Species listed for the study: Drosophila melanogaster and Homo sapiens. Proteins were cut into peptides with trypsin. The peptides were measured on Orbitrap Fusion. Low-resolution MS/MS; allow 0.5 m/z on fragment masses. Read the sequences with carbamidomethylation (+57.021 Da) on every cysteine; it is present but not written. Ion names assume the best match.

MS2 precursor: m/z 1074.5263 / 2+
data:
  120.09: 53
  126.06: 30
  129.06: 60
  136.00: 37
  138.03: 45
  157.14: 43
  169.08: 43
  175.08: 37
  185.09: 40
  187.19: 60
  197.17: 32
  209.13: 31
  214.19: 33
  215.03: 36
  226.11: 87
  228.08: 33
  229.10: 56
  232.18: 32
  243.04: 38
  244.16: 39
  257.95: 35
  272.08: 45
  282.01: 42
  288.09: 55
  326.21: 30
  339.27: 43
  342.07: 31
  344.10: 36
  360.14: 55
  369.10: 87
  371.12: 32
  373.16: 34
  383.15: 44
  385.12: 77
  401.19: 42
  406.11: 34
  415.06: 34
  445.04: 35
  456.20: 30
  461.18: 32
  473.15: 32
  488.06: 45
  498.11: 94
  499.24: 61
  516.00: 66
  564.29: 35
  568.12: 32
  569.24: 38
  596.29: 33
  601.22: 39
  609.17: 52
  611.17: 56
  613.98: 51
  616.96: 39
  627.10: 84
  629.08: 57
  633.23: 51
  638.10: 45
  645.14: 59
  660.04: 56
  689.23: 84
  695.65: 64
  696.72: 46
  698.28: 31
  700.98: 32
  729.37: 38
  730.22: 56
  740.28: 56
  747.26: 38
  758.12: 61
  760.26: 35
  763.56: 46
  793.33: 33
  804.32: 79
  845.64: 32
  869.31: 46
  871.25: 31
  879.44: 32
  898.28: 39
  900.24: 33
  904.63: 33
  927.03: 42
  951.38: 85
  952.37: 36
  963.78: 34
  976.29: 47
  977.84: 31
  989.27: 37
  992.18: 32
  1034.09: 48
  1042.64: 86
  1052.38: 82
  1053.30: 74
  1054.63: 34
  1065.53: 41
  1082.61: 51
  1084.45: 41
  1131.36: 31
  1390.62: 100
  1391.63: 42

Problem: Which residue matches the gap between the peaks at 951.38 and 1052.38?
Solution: The peaks are 101.00 apart, matching threonine (T) with residue mass 101.05.

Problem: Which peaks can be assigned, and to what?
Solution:
mz,ion
175.08,y1
232.18,y2
360.14,y3
689.23,y6
804.32,y7
951.38,y8
1052.38,y9
1390.62,y12
760.26,y13(2+)
229.10,b2
415.06,b4
342.07,y3-18
498.11,b5-18
611.17,b6-18
740.28,b7-18
257.95,a3
1065.53,prec-18(2+)
120.09,immonium F
952.37,y8 iso1
1391.63,y12 iso1

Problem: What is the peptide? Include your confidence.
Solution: LDGETLEPQITFDLSEQGR (0.99)

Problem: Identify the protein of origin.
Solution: Nuclear RNA export factor 1 (sbr, Q9U1H9, Drosophila melanogaster), residues 340 to 358.

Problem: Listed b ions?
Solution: b2 and b4.

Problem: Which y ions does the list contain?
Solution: y1, y2, y3, y6, y7, y8, y9, y12 and y13.

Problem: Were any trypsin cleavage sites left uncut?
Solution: No site was missed.